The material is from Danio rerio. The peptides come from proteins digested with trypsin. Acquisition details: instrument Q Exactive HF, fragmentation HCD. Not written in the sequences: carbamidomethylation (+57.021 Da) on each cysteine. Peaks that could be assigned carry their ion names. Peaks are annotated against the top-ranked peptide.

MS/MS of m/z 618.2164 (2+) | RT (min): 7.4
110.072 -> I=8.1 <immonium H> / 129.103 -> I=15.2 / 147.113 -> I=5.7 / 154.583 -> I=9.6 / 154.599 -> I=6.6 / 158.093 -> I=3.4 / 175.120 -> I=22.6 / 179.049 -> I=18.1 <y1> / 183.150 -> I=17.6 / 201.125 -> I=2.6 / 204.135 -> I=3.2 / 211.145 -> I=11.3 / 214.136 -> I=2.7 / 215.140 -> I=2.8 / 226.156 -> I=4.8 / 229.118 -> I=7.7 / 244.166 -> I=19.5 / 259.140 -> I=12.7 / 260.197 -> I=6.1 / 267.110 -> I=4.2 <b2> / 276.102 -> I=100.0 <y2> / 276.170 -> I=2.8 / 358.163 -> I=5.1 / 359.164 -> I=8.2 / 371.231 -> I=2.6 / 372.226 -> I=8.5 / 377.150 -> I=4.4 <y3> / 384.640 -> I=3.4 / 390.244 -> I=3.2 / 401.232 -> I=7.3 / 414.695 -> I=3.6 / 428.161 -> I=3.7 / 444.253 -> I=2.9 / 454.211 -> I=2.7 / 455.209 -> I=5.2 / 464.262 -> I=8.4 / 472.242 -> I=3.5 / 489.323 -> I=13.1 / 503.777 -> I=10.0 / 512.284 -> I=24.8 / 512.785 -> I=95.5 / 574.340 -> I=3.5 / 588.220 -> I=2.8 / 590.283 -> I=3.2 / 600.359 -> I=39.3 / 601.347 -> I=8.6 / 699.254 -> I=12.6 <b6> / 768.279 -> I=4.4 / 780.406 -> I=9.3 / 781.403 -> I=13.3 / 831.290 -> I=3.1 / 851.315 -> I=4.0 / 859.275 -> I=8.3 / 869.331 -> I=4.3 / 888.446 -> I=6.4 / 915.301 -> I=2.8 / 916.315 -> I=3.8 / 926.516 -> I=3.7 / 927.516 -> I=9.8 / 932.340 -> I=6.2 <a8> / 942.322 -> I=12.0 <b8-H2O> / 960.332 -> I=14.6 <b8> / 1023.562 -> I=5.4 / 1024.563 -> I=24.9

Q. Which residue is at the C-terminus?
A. C = cysteine.

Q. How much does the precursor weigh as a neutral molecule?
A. The neutral mass is 1234.418 Da, from (m/z − 1.00728) × 2.

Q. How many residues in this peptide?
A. It contains 10 residues.

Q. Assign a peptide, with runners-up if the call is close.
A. HESCGQCTPC - 99%

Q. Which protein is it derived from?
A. NADH dehydrogenase [ubiquinone] flavoprotein 1, mitochondrial (ndufv1, Q6AZA2), residues 407 to 416.

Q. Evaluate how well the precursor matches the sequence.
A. Expected m/z 618.2155; deviation +1.4 ppm.

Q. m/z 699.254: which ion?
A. m/z 699.254 represents b6, namely the first 6 residues (HESCGQ), charge 1+.

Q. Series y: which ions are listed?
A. y1, y2 and y3.